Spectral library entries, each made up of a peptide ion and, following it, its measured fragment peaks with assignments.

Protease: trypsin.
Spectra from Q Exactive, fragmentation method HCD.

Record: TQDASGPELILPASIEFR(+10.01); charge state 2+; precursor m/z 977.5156
101.072	8	immonium Q
119.082	14	?
120.082	10	immonium F
141.102	9	?
185.127	10	y1
186.124	9	?
230.114	31	b2
332.195	11	y2
345.141	39	b3
829.442	100	y7
942.522	39	y8
1055.600	26	y9
1394.773	34	y12
1451.794	35	y13
1538.848	12	y14
1539.787	30	?
Confidence: 99%